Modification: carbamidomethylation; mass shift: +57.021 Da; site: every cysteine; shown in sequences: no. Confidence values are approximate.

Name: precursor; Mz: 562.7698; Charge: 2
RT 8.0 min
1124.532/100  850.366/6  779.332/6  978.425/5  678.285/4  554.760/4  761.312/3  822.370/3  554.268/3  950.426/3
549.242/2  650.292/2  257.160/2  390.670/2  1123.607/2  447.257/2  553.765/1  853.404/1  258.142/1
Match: RDYNETAQK
Est. probability: 99%
Modified residues: none | Monoisotopic mass: 1123.5258 Da | Precursor error: -0.7 ppm | Share of listed intensity explained: 91% | Protein's organism: Caulobacter vibrioides | Order taken from the database: R1-D2, Y3-N4
Matched peaks:
- parent, 1124.532
- b7, 850.366
- b6, 779.332
- b8, 978.425
- b5, 678.285
- a7, 822.370
- y8-H2O, 950.426
- b4, 549.242
- a5, 650.292
- y2-H2O, 257.160
- y4, 447.257
- parent-H2O^2, 553.765
- y7, 853.404
- y2-NH3, 258.142

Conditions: Sample origin: Caulobacter vibrioides NA1000. The sample: strain: NA1000; medium: PYE. The protease used was trypsin. The mass spectrometer used for acquisition was timsTOF Pro.